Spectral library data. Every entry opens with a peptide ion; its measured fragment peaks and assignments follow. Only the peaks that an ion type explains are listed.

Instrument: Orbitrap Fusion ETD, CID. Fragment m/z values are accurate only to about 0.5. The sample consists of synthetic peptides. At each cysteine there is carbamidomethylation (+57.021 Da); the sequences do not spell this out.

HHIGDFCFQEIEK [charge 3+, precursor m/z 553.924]
- 275.2 87 (b2)
- 276.1 133 (y2)
- 354.1 165 (b6++)
- 389.2 213 (y3)
- 397.4 200 (y6++)
- 434.3 999 (b7++)
- 477.3 316 (y7++)
- 507.9 396 (b8++)
- 518.2 335 (y4)
- 519.1 101 (y4 13C)
- 548.0 634 (precursor-H2O+++)
- 560.2 107 (b5)
- 571.9 291 (b9++)
- 629.3 82 (y5-NH3)
- 636.4 307 (b10++)
- 646.3 407 (y5)
- 647.3 200 (y5 13C)
- 693.0 269 (b11++)
- 707.3 259 (b6)
- 757.5 707 (b12++)
- 793.4 820 (y6)
- 794.3 410 (y6 13C)
- 867.3 112 (b7)
- 953.4 160 (y7)
- 954.4 85 (y7 13C)
Confidence: very strong

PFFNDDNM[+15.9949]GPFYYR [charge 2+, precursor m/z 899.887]
- 338.2 189 (y2)
- 392.1 99 (b3)
- 501.2 300 (y3)
- 621.2 203 (b5)
- 719.3 95 (b6-NH3)
- 736.2 437 (b6)
- 737.0 97 (b6 13C)
- 745.3 309 (y5)
- 777.8 123 (y12++)
- 802.3 431 (y6)
- 803.4 125 (y6 13C)
- 833.3 105 (b7-NH3)
- 851.2 97 (y13++)
- 890.7 999 (precursor-H2O++)
- 949.4 162 (y7)
- 980.4 96 (b8-NH3)
- 1063.4 478 (y8)
- 1178.5 406 (y9)
- 1293.5 312 (y10)
- 1294.6 99 (y10 13C)
- 1407.5 217 (y11)
- 1554.5 202 (y12)
Confidence: strong

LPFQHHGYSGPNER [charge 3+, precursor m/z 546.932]
- 534.7 918 (b9++)
- 577.2 218 (y10++)
- 659.2 299 (y6)
- 714.9 999 (y12++)
- 763.4 874 (y13++)
- 879.3 237 (y8)
Confidence: very strong